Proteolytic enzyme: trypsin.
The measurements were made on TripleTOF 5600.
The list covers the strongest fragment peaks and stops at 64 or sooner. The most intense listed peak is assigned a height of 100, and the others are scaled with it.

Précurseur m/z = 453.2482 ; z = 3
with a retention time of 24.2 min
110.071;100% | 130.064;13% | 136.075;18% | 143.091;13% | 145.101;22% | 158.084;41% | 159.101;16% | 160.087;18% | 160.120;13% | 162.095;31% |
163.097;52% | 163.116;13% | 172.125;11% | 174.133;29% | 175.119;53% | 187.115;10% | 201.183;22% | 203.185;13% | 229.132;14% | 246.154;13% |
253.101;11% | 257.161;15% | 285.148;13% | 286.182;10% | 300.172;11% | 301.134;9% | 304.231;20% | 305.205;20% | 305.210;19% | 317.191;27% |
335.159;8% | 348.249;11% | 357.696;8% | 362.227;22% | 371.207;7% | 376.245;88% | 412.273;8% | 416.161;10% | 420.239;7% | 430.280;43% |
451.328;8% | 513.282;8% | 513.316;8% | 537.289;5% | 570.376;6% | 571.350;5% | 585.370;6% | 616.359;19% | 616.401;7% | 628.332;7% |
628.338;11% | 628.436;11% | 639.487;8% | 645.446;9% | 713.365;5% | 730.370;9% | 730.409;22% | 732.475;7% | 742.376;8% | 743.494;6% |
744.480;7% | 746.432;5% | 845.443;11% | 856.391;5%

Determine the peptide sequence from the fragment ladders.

Precursor m/z = 453.2482, charge = 3+, neutral mass = 1356.723 Da.

We read the y series from the C-terminus, starting from water plus a proton (19.018):
y1 175.119: +156.101 = R
y2 246.154: +71.035 = A
y3 317.191: +71.037 = A
y4 430.280: +113.089 = L/I
y5 616.359: +186.079 = W
y6 730.409: +114.050 = N
Last y ion to MH+: 627.32 = residues not identified by this step

In the b series, reading runs from the N-terminus and begins at a proton (1.007):
b1 376.245: +375.238 = A with the terminal +304.21
b2 513.316: +137.071 = H
b3 628.338: +115.022 = D
b4 742.376: +114.038 = N

Peptide: (+304.21)-AHDNWLAAR | calculated mass: 1356.721 Da. The ladders do not distinguish L from I.

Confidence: near certain, 99%
Assigned peaks:
  175.119 y1+
  246.154 y2+
  317.191 y3+
  159.101 y3++
  430.280 y4+
  616.359 y5+
  730.409 y6+
  376.245 b1+
  513.316 b2+
  257.161 b2++
  628.338 b3+
  742.376 b4+
  229.132 y2-NH3+
  300.172 y3-NH3+
  713.365 y6-NH3+
  348.249 a1+
  371.207 WLA internal
  416.161 DNW internal
  110.071 immonium H